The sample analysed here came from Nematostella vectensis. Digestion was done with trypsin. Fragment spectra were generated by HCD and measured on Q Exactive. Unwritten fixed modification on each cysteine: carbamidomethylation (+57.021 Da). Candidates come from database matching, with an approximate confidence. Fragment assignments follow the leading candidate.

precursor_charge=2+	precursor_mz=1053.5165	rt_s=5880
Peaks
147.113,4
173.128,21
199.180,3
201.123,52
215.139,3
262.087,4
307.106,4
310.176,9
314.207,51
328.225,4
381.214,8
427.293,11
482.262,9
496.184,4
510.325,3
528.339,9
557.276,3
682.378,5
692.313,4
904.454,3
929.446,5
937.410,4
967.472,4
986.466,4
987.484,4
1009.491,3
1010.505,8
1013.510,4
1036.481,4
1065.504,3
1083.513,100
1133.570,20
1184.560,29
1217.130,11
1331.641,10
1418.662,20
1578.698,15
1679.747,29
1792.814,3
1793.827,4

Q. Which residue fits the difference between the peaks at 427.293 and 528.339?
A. The spacing comes out at 101.046. That corresponds to threonine (T), residue mass 101.048.

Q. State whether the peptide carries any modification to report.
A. No.

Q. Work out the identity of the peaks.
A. 147.113 = y1, 173.128 = a2, 201.123 = b2, 215.139 = internal-IT, 262.087 = internal-TC, 310.176 = y2, 314.207 = b3, 328.225 = internal-IIT, 381.214 = y3, 427.293 = b4, 482.262 = y4, 496.184 = internal-TCSF, 510.325 = b5-H2O, 528.339 = b5, 682.378 = y6, 904.454 = b8-H2O, 929.446 = y8, 986.466 = y9, 1065.504 = y10-H2O, 1083.513 = y10, 1184.560 = y11, 1331.641 = y12, 1418.662 = y13, 1578.698 = y14, 1679.747 = y15, 1792.814 = y16, 1793.827 = y16 13C

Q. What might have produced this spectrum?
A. TVIITCSFTPGSCSLTAYK
Match confidence: 99%